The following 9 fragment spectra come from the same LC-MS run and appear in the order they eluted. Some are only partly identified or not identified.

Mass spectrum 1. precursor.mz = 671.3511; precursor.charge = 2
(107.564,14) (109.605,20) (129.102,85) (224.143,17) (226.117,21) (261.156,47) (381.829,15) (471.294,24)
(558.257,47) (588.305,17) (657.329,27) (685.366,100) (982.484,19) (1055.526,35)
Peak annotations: 685.366 (y6), 129.102 (y1-H2O), 261.156 (y2), 1055.526 (y10), 657.329 (b7), 982.484 (b10)
Match: ASKGQANPPMVNK
Estimated probability: 0.90
Competing matches: none

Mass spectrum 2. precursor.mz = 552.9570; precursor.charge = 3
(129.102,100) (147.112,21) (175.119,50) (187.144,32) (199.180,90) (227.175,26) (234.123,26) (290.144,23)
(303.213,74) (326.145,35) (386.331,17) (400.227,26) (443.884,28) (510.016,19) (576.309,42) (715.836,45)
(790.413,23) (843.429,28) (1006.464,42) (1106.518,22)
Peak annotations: 199.180 (a2), 303.213 (y2), 175.119 (y1), 576.309 (y5), 326.145 (int. TSH), 443.884 (y12³⁺), 227.175 (b2), 400.227 (y3-H2O), 790.413 (y7)
Match: LITSHVSEDVSADKR
Estimated probability: 0.90
Competing matches: none

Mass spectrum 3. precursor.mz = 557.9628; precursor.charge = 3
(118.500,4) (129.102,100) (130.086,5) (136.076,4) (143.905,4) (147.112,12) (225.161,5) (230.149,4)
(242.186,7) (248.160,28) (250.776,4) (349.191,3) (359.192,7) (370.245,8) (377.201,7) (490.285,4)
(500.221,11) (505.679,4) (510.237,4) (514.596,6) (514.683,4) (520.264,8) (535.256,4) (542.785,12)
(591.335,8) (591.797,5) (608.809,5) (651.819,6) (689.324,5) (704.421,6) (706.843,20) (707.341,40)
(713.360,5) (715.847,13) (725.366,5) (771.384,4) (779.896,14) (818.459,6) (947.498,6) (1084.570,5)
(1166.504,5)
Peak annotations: 129.102 (y1-H2O), 707.341 (y12-NH3²⁺), 248.160 (y2), 706.843 (y12-H2O²⁺), 779.896 (y13²⁺), 715.847 (y12²⁺), 147.112 (y1), 542.785 (y9²⁺), 520.264 (y13³⁺), 591.335 (y5), 370.245 (b3), 359.192 (y3-H2O), 242.186 (b2), 377.201 (y3), 704.421 (y6), 947.498 (y8), 818.459 (y7), 651.819 (y11²⁺), 130.086 (y1-NH3), 591.797 (b10²⁺), 1084.570 (y9), 725.366 (b6), 225.161 (b2-NH3), 490.285 (y4), 230.149 (y2-H2O), 771.384 (y13-NH3²⁺)
Match: IKQSMHENLTIETK
Estimated probability: 0.99
Competing matches: none

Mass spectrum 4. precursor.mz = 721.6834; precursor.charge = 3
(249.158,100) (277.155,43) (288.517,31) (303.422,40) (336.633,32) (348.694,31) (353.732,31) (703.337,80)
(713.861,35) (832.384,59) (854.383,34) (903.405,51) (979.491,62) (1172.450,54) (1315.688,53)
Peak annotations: 249.158 (a2), 703.337 (y8), 832.384 (y9), 903.405 (y10), 277.155 (b2)
Match: LYEEAAKQAQQAEGAGNAEGK
Estimated probability: 0.60
Competing matches: none

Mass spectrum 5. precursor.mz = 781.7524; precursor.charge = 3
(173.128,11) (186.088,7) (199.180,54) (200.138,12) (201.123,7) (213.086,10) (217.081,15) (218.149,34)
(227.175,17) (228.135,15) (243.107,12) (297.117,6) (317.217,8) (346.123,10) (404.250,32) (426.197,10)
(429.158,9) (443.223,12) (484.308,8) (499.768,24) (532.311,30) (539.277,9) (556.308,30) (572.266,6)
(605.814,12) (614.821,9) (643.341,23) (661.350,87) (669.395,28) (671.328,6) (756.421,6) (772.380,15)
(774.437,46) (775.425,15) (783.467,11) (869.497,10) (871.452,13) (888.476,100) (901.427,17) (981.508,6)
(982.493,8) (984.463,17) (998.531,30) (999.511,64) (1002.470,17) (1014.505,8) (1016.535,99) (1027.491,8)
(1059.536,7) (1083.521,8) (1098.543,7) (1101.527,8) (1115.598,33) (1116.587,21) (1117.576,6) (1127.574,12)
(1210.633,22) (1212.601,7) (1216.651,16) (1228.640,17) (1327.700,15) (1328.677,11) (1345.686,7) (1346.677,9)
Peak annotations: 888.476 (y8), 1016.535 (y9), 661.350 (y6), 999.511 (y9-NH3), 199.180 (a2), 774.437 (y7), 218.149 (y2), 1115.598 (y10), 404.250 (y4), 998.531 (y9-H2O), 532.311 (y5), 669.395 (b6), 499.768 (y9-H2O²⁺), 643.341 (y6-H2O), 1210.633 (b11-H2O), 227.175 (b2), 1228.640 (b11), 1216.651 (y11), 228.135 (int. VQ), 1327.700 (b12), 217.081 (int. SE), 772.380 (y14-H2O²⁺), 871.452 (y8-NH3), 200.138 (y2-H2O), 605.814 (b11-H2O²⁺), 1127.574 (b10), 443.223 (int. KEGQ), 243.107 (int. QN), 1328.677 (y12-NH3), 346.123 (int. SEE), 869.497 (b8), 614.821 (b11²⁺), 317.217 (y3), 484.308 (b4), 1345.686 (y12), 201.123 (y2-NH3), 186.088 (int. GQ), 756.421 (y7-H2O), 981.508 (b9-NH3)
Match: LIKEGQISEETVQNIEQSVAK
Estimated probability: 0.99
Competing matches: none

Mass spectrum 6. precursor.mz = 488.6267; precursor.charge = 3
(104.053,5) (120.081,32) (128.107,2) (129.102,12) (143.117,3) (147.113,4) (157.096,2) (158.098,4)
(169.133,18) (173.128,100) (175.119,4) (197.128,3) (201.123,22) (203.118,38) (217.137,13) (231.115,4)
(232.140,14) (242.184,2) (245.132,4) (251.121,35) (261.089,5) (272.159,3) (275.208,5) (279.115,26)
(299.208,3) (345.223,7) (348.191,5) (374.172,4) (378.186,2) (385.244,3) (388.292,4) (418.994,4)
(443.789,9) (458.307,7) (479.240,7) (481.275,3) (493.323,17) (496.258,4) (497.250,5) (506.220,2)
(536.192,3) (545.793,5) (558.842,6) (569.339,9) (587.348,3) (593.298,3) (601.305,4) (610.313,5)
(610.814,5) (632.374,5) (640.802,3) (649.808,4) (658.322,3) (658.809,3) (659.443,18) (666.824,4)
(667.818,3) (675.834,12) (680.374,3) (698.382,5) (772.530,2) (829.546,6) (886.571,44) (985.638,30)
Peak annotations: 173.128 (a2), 886.571 (y9), 251.121 (int. FM-CO), 120.081 (imm. F), 985.638 (y10), 279.115 (int. FM), 201.123 (b2), 659.443 (y6), 493.323 (y10²⁺), 129.102 (y1-H2O), 443.789 (y9²⁺), 829.546 (y8), 558.842 (y11²⁺), 348.191 (b3), 632.374 (y12²⁺), 275.208 (y2), 104.053 (imm. M), 231.115 (int. MV), 147.113 (y1), 388.292 (y3), 272.159 (int. GLT), 385.244 (int. IGLT), 157.096 (int. VG), 772.530 (y7), 242.184 (int. LK), 378.186 (int. FMV)
Match: SLFMVGGIGLTLKK
Estimated probability: 0.99
Competing matches: none

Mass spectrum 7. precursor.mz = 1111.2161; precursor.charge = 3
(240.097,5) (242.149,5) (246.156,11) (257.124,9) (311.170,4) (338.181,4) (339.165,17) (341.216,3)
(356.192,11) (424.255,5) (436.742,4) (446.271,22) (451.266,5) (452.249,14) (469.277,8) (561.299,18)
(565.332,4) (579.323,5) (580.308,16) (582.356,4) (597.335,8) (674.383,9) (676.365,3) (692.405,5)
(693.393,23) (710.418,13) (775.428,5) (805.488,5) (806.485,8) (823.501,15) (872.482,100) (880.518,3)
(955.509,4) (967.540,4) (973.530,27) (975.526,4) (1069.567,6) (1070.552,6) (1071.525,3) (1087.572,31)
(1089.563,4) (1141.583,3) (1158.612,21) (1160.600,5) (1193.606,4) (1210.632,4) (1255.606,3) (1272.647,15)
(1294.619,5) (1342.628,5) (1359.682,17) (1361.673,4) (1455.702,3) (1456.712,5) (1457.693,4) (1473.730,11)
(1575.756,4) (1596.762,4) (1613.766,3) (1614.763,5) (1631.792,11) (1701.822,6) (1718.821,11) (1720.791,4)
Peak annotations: 872.482 (y8), 1087.572 (y10), 973.530 (y9), 693.393 (b6-NH3), 446.271 (y4), 1158.612 (y11), 561.299 (y5), 1359.682 (y13), 339.165 (b3-NH3), 580.308 (b5-NH3), 1272.647 (y12), 823.501 (b7), 452.249 (b4-NH3), 710.418 (b6), 1473.730 (y14), 1718.821 (y17), 1631.792 (y16), 246.156 (y2), 356.192 (b3), 257.124 (b2), 674.383 (y6), 806.485 (b7-NH3), 469.277 (b4), 597.335 (b5), 1070.552 (y10-NH3), 1069.567 (y10-H2O), 1456.712 (y14-NH3), 1614.763 (y16-NH3), 451.266 (b4-H2O), 242.149 (int. LQ), 692.405 (b6-H2O), 805.488 (b7-H2O), 240.097 (b2-NH3), 579.323 (b5-H2O), 775.428 (y7), 338.181 (b3-H2O), 436.742 (y8²⁺), 1193.606 (b11-NH3), 1210.632 (b11), 955.509 (y9-H2O), 341.216 (int. QVL), 880.518 (b8), 1455.702 (y14-H2O), 1613.766 (y16-H2O), 1141.583 (y11-NH3)
Match: QQVLQLLGSNETGSSASGTNSNANTPTLDSLAR
Estimated probability: 0.99
Competing matches: none

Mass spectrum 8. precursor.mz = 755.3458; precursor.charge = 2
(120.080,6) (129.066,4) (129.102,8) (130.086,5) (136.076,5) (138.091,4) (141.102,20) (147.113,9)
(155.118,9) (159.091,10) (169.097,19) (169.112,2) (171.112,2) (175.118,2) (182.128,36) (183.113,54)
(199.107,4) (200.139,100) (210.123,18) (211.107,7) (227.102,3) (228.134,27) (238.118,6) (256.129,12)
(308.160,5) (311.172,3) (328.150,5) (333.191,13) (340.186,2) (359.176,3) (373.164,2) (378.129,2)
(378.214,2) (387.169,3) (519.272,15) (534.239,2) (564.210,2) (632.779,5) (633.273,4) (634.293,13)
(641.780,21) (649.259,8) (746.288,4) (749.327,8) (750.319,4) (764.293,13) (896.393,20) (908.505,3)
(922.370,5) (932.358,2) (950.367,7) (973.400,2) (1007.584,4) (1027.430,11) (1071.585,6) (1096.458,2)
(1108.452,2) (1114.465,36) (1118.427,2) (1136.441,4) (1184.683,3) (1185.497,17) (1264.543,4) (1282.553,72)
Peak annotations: 200.139 (a2), 1282.553 (y10), 1114.465 (y8), 228.134 (b2), 641.780 (y10²⁺), 896.393 (y6), 141.102 (int. PA-CO), 169.097 (int. PA), 210.123 (b2-H2O), 1185.497 (y9), 519.272 (y3), 634.293 (y4), 333.191 (y2), 256.129 (int. PAS), 1027.430 (y7), 159.091 (imm. W), 147.113 (y1), 749.327 (y5), 129.102 (y1-H2O), 649.259 (int. PASMFD), 211.107 (b2-NH3), 238.118 (int. PAS-H2O), 120.080 (imm. F), 632.779 (y10-H2O²⁺), 308.160 (b3-NH3), 130.086 (y1-NH3), 633.273 (y10-NH3²⁺), 1264.543 (y10-H2O), 387.169 (int. PASM), 564.210 (int. FDDW), 373.164 (int. WW), 1096.458 (y8-H2O), 534.239 (int. PASMF), 973.400 (b9-H2O), 378.129 (int. FDD), 378.214 (b4-H2O)
Match: QVPASMFDDWWK
Estimated probability: 0.99
Competing matches: none

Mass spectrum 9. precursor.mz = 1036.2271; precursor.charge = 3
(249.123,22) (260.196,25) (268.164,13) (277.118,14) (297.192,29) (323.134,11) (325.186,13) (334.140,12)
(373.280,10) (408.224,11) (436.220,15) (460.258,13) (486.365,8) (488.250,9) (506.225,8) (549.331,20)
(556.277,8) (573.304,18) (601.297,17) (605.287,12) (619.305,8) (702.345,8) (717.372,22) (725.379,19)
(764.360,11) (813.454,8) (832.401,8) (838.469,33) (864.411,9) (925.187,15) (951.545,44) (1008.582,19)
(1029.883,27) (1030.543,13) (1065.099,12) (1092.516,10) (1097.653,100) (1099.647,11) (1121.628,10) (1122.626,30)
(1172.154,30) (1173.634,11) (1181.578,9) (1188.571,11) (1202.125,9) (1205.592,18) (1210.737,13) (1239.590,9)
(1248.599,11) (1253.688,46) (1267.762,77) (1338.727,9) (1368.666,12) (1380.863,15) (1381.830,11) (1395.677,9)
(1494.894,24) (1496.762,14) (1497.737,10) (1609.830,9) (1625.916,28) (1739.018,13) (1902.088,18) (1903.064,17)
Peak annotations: 1097.653 (y9), 1267.762 (y11), 1253.688 (y21²⁺), 951.545 (y16²⁺), 1172.154 (y20²⁺), 1122.626 (y19²⁺), 1625.916 (y14), 260.196 (y2), 1494.894 (y13), 249.123 (a2), 549.331 (y9²⁺), 725.379 (int. PEKQEL), 573.304 (a6), 1205.592 (b11), 1902.088 (y16), 601.297 (b6), 1380.863 (y12), 277.118 (b2), 1210.737 (y10), 1739.018 (y15), 1030.543 (p-NH3³⁺), 325.186 (int. GPGL), 268.164 (int. PGL), 1065.099 (y18²⁺), 1368.666 (b12), 334.140 (b3), 1188.571 (b11-NH3), 764.360 (b7), 373.280 (y3), 1092.516 (b10), 1338.727 (y23²⁺), 506.225 (int. DNIY), 813.454 (y14²⁺), 486.365 (y4)
Match: FEGPGLYVDNIYIMNIGLPEKQELILK
Estimated probability: 0.99
Competing matches: none

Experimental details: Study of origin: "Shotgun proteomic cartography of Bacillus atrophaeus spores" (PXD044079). Species: Bacillus atrophaeus ATCC 9372. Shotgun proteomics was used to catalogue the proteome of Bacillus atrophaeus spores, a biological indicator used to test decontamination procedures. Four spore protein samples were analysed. The sample: strain: ATCC 9372; material: spores; extract: SDS-PAGE single band, trypsin digest. The peptides come from proteins digested with trypsin. The peptides were measured on Q Exactive HF.